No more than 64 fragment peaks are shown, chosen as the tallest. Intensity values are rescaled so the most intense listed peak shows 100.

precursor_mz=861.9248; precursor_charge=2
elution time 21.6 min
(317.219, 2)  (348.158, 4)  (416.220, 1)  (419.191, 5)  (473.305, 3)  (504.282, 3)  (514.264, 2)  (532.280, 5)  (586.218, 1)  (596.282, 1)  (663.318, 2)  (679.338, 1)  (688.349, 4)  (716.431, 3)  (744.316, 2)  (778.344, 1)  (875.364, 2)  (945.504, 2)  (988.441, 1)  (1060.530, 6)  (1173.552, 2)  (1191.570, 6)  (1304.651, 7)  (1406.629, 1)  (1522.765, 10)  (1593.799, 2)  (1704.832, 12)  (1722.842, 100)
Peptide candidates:
* EAFALMDNDKDGVIGK (0.99)
Calculated monoisotopic mass: 1721.8294 Da
Precursor error: +3.3 ppm
Intensity explained: 91%
Order not shown by the fragments: N8-D9, K10-D11, G12-V13, I14-K16
Identified fragments: {"317.219": "y3", "473.305": "y5", "716.431": "y7", "945.504": "y9", "1060.530": "y10", "1191.570": "y11", "596.282": "y11^2", "1304.651": "y12", "688.349": "y13^2", "1522.765": "y14", "1593.799": "y15", "348.158": "b3", "419.191": "b4", "532.280": "b5", "663.318": "b6", "778.344": "b7", "1406.629": "b13", "1173.552": "y11-18", "679.338": "y13-18^2", "514.264": "b5-18", "875.364": "b8-17", "504.282": "a5", "1722.842": "p"}

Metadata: Digested with trypsin. Measurements were performed with timsTOF Pro as the instrument.